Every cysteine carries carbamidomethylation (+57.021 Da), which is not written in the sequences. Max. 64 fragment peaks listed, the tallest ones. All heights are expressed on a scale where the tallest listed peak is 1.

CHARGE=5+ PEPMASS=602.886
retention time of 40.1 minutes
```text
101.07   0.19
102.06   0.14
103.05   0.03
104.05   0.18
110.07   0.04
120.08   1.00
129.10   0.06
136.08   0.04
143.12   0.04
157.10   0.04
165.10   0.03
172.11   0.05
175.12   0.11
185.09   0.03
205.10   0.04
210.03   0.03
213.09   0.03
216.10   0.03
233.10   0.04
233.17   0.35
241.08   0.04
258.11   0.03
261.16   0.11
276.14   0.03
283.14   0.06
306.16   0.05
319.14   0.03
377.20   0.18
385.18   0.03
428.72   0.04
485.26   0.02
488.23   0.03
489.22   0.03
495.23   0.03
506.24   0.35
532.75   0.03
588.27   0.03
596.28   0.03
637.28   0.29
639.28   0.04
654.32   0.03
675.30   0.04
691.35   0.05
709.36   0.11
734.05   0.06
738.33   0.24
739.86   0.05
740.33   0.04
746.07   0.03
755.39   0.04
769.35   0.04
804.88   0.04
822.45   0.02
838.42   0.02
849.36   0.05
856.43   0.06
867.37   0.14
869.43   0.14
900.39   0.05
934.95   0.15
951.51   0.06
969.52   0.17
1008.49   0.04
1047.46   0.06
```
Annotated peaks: 175.12 [y1], 306.16 [y2], 377.20 [y3], 506.24 [y4], 637.28 [y5], 319.14 [y5^2+], 738.33 [y6], 867.37 [y7], 261.16 [b2], 755.39 [b7], 856.43 [b8], 428.72 [b8^2+], 969.52 [b9], 485.26 [b9^2+], 869.43 [b16^2+], 934.95 [b17^2+], 1008.49 [b18^2+], 488.23 [y4-H2O], 489.22 [y4-NH3], 849.36 [y7-H2O], 838.42 [b8-H2O], 951.51 [b9-H2O], 233.17 [a2], 205.10 [int. TM-CO], 233.10 [int. TM], 258.11 [int. QE], 276.14 [int. FQ], 283.14 [int. PGQ], 654.32 [int. PGQQDK], 101.07 [imm Q], 102.06 [imm E], 104.05 [imm M], 110.07 [imm H], 120.08 [imm F]
Top hit: FLSNGHVTIPGQQDKDMFQETMEAMR [very strong]
Theoretical neutral mass: 3009.3783 Da
Bonds covered: 14 of 25
From protein: Myosin-9 (MYH9, P35579)
Position in protein: 302-327
Taxon: Homo sapiens
Precursor neutral mass: 3009.394 Da
Residues whose order the peaks leave open: F1-L2, S3-V7, P10-D16

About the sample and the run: Organism(s): Homo sapiens. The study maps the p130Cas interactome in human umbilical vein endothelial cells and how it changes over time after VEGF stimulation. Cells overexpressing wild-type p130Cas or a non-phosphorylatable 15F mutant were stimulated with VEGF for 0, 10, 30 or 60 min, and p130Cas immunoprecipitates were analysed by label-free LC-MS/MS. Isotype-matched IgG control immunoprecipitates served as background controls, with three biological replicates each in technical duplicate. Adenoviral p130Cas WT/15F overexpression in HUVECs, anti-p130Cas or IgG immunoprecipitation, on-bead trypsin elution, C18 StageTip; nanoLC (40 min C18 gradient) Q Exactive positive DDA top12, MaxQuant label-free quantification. Conditions of this sample: strain: HUVEC; material: endothelial cell lysate immunoprecipitate; treatment: VEGF; time: 60 min; extract: control IP (mouse IgG); method: nanoLC-MS/MS Q Exactive, label-free DDA. Digestion was done with trypsin. MS2 fragmentation method: HCD.